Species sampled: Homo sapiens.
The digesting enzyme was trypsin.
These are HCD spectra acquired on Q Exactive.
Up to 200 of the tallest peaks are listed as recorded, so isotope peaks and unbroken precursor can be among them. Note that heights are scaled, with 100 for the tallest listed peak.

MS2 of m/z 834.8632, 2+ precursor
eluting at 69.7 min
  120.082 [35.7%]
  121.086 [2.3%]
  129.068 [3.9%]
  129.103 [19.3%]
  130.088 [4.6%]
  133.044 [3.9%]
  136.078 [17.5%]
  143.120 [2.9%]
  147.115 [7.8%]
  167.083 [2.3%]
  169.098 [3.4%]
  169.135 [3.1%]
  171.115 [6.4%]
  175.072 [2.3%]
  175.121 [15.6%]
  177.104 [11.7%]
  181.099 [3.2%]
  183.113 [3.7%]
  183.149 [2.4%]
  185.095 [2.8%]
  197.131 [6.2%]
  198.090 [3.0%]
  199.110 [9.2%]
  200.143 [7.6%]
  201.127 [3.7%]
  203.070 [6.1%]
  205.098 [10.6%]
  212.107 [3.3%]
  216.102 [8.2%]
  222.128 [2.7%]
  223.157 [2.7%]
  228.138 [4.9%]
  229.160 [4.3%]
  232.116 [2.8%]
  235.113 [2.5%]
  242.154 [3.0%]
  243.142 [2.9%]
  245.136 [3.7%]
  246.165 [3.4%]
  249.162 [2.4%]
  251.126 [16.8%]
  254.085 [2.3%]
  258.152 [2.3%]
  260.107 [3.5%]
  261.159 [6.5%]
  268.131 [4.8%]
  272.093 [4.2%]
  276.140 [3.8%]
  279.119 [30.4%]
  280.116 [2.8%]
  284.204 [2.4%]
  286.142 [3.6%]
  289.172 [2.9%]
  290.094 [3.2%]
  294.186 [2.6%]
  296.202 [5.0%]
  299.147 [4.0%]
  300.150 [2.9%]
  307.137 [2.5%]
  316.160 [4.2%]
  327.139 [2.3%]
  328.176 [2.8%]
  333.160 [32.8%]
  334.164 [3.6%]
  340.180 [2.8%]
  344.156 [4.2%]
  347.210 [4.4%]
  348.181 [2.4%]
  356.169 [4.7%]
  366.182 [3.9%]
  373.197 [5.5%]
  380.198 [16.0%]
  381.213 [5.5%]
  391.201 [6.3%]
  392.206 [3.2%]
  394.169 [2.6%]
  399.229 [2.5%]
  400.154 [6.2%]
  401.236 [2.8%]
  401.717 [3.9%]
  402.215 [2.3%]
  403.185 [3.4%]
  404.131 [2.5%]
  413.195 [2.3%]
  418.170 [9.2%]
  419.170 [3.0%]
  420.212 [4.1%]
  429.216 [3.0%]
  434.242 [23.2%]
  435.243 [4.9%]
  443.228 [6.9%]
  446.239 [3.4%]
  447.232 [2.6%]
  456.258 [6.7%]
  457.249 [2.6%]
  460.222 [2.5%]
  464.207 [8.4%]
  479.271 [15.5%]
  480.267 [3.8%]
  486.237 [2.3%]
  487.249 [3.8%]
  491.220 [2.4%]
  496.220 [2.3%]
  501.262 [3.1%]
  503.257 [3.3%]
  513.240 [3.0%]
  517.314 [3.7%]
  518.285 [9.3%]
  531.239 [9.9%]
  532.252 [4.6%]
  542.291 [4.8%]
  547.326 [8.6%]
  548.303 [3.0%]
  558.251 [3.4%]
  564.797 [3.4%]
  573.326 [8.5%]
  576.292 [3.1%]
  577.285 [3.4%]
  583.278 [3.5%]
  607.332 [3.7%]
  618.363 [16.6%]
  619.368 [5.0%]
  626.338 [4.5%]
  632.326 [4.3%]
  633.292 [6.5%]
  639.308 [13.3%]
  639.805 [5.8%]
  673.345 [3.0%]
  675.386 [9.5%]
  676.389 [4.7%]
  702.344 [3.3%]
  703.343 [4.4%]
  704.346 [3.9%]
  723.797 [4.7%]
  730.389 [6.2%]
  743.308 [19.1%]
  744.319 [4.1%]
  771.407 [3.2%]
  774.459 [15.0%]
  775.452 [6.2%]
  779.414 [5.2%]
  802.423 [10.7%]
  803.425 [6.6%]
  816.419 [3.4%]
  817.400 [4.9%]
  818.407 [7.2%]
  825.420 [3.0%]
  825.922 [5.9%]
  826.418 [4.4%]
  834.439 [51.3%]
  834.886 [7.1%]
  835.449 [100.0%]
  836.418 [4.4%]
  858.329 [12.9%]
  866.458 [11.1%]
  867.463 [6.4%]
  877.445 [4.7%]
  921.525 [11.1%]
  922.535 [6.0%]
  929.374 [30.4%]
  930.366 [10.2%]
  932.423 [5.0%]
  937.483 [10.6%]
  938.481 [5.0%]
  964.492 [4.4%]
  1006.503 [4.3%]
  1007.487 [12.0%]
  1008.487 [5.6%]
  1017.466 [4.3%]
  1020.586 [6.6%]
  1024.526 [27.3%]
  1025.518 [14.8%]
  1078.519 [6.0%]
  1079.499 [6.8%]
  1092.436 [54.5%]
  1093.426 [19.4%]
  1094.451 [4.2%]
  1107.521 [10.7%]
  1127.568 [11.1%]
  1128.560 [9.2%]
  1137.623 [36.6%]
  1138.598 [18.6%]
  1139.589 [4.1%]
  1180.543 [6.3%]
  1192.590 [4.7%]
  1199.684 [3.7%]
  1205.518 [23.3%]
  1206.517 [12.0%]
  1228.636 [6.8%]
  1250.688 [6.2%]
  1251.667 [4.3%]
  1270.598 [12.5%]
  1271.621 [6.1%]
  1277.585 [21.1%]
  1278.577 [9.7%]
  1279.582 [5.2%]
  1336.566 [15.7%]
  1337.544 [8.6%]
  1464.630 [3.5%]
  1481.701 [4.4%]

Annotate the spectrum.
immonium F	120.082
immonium F isotope	121.086
immonium C(cam)	133.044
immonium Y	136.078
y1	175.121
a2	177.104
b2	205.098
b3	333.160
b3 isotope	334.164
QML internal	373.197
y3-NH3	403.185
y3	420.212
b4	464.207
b5	577.285
y4	583.278
y5	743.308
y6	858.329
y7	929.374
y8	1092.436
y9	1205.518
y9 isotope	1206.517
y10	1336.566
y11	1464.630

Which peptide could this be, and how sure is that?
1. GFQMLYADC[Carbamidomethyl]YMNR: 0.99

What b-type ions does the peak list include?
b2, b3, b4 and b5.